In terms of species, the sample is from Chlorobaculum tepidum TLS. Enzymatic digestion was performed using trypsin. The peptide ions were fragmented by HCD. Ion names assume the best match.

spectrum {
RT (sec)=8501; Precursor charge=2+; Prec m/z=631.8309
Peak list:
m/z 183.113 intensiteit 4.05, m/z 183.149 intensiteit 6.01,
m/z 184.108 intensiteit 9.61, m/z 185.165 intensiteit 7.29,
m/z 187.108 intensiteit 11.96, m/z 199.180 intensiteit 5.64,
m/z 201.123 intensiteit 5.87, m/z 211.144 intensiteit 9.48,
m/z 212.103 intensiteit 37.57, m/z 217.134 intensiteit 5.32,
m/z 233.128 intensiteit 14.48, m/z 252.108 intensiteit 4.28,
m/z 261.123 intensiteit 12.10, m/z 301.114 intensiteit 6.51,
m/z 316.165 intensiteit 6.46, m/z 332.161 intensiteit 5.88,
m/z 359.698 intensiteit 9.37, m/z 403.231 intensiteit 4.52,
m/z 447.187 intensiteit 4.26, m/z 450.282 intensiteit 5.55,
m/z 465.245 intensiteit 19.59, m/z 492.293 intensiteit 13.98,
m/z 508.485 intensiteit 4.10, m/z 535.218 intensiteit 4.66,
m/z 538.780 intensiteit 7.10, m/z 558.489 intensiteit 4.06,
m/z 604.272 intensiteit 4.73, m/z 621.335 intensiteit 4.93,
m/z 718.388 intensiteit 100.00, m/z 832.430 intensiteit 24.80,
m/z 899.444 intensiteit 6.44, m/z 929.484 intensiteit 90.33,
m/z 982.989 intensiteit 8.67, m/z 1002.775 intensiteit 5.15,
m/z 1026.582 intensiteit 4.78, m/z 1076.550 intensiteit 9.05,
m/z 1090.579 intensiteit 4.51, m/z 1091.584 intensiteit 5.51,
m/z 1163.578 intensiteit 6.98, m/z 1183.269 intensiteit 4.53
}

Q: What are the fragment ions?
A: y6 at 718.388, y8 at 929.484, int. PN at 212.103, y7 at 832.430, y8^2+ at 465.245, y4 at 492.293, b2 at 187.108, int. PN-28 at 184.108, y6^2+ at 359.698, y9 at 1076.550, y9^2+ at 538.780, y10 at 1163.578, b3-18 at 316.165, int. SFP at 332.161, y5 at 621.335

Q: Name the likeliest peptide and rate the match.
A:
* VSFPNPEGFLR (high)